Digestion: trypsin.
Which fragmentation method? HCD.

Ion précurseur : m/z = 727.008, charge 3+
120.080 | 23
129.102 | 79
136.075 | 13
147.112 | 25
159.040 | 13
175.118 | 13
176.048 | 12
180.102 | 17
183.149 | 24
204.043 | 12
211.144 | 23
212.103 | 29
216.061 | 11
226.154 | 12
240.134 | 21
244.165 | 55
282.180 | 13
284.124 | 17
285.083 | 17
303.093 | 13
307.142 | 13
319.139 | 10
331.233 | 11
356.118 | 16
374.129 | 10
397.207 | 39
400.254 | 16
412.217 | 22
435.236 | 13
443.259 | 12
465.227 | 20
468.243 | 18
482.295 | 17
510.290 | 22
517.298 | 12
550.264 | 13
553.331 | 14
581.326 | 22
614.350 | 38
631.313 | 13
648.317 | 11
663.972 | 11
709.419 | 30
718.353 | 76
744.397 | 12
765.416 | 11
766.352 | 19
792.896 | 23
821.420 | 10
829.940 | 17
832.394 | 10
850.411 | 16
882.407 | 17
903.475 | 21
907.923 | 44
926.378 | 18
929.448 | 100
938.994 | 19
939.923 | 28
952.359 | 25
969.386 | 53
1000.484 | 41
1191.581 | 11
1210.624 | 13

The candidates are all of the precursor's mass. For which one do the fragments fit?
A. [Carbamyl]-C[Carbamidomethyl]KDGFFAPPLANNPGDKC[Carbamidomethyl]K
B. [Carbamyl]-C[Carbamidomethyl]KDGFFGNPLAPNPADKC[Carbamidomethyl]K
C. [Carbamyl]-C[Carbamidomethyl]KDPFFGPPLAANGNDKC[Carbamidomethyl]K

The answer is [Carbamyl]-C[Carbamidomethyl]KDGFFGNPLAPNPADKC[Carbamidomethyl]K, option B. Match counts for b and y ions: 5 for A, 12 for B and 5 for C.

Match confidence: very strong
Labelled peaks: Imm-F at 120.080; y1-H2O at 129.102; y1 at 147.112; a1 at 176.048; b1 at 204.043; int PLA at 282.180; int PAD at 284.124; y2 at 307.142; int FGN at 319.139; int PADK at 412.217; y3 at 435.236; y8^2+ at 465.227; y4 at 550.264; y6 at 718.353; y7 at 832.394; y8 at 929.448; b8-NH3 at 952.359; b8 at 969.386; y9 at 1000.484; y11 at 1210.624